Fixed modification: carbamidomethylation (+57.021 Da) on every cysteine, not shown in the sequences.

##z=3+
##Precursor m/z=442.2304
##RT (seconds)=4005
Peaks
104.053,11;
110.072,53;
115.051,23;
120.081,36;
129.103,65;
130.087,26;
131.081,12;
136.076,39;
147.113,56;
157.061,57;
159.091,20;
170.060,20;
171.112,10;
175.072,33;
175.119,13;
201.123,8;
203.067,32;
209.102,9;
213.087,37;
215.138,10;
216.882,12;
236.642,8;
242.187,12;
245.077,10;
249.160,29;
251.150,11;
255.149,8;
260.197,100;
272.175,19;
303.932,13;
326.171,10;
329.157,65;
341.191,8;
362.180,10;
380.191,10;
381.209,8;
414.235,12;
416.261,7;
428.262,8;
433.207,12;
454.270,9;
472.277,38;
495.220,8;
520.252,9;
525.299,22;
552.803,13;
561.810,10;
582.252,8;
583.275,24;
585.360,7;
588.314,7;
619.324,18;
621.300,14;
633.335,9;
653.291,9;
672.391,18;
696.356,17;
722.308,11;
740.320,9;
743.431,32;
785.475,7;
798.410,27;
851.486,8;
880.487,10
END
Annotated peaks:
| m/z | ion |
|---|---|
| 147.113 | y1 +K |
| 260.197 | y2 +L |
| 472.277 | y4 +PD |
| 236.642 | y4^2+ |
| 585.360 | y5 +L |
| 672.391 | y6 +S |
| 743.431 | y7 +A |
| 880.487 | y8 +H |
| 561.810 | y10^2+ +EI |
| 619.324 | y11^2+ +D |
| 203.067 | b2 +SD |
| 582.252 | b5 +EIH |
| 653.291 | b6 +A |
| 740.320 | b7 +S |
| 129.103 | y1-18 |
| 130.087 | y1-17 |
| 242.187 | y2-18 |
| 454.270 | y4-18 |
| 552.803 | y10-18^2+ |
| 722.308 | b7-18 |
| 175.072 | a2 |
| 326.171 | internal LPD |
| 362.180 | internal EIH-18 |
| 380.191 | internal EIH |
| 495.220 | internal DEIH |
| 110.072 | Imm-H |
Match: SDEIHASLPDLK (prob. 99%)
PTMs: none
Elemental formula: C57H93N15O21
Calculated monoisotopic mass: 1323.6670 Da
Matched intensity: 48%
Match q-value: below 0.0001
Taxon: Mus musculus
Observed mass: 1323.669 Da
Stretches of unproven order: E3-I4, P9-D10

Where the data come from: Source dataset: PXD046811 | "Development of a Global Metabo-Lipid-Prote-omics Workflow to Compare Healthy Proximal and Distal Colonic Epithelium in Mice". In terms of species, the sample is from Mus musculus. The sample: genotype: wild type; health: healthy. Protein cleavage by trypsin. Mass spectrometer: Q Exactive HF-X. Fragmentation method: HCD.